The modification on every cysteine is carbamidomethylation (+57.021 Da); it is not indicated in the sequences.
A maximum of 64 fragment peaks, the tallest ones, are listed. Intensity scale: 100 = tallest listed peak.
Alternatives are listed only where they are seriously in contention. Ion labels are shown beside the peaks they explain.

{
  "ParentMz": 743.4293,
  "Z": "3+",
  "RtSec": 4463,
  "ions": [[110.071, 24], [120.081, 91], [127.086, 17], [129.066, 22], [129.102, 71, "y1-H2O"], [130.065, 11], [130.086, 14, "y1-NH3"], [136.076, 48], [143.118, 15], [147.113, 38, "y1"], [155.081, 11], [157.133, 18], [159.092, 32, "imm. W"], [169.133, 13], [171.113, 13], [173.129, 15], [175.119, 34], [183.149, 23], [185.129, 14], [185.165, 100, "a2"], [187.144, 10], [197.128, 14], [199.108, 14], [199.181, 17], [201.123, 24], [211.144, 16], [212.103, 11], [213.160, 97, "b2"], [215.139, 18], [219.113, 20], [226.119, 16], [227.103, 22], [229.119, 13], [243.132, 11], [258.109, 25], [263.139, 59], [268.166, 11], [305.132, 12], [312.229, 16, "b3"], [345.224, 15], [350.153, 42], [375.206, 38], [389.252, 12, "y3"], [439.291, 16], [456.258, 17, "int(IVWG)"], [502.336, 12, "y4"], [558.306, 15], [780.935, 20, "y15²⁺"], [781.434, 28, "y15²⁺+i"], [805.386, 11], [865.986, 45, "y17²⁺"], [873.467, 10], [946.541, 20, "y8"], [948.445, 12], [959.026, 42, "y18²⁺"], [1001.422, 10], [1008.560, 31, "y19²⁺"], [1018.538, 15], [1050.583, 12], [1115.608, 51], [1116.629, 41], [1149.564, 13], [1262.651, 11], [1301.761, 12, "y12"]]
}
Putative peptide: VIVWGLGAMGKGIAEMLLNKK (0.99)
Mods: none | Formula: C102H174N26O25S2 | Matched intensity: 38% | Cleavages seen: 9 of 20

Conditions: Enzyme: trypsin. Fragment spectra were generated by HCD and measured on Orbitrap Exploris 480.